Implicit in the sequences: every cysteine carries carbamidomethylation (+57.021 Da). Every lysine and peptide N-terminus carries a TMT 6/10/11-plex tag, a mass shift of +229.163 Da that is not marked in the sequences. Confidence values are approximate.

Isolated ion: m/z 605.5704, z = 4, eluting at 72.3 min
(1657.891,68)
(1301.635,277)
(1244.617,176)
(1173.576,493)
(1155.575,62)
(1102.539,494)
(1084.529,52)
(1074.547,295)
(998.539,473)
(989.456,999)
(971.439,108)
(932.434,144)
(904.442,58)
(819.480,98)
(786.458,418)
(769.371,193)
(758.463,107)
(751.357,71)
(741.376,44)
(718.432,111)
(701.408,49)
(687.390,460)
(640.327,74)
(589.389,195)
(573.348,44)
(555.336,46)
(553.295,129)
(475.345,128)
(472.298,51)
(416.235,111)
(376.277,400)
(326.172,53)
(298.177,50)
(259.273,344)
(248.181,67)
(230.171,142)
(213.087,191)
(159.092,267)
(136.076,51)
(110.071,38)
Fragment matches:
  376.28 y1
  475.35 y2
  589.39 y3
  718.43 y4
  819.48 y5
  416.24 b2
  553.30 b3
  640.33 b4
  769.37 b5
  932.43 b6
  989.46 b7
  1102.54 b8
  1173.58 b9
  1244.62 b10
  1301.64 b11
  701.41 y4-NH3
  751.36 b5-H2O
  971.44 b7-H2O
  1084.53 b8-H2O
  1155.58 b9-H2O
  741.38 a5
  904.44 a6
  1074.55 a8
  110.07 imm(H)
  136.08 imm(Y)
  159.09 imm(W)
  230.17 tag ion
Candidate peptides:
1. AN[Deamidated]HSEYGLAAGLWTENVK - firm
Modifications: deamidation on N2; Formula: C103[13C]8H169N25[15N]2O33; Calculated monoisotopic mass: 2418.2585 Da; Error: -2.5 ppm; Share of listed intensity explained: 69%; Bond coverage: 15 of 17; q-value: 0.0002; Organism: Bacillus subtilis; Stretches of unproven order: A1-N2, L12-W13

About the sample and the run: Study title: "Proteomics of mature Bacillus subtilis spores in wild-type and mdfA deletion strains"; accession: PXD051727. The analysed material came from Bacillus subtilis PY79. The sample: strain: PY79; material: mature spores; extract: high pH reversed-phase peptide fraction; fraction: 4. The enzyme used for digestion was trypsin. MS used: Orbitrap Fusion.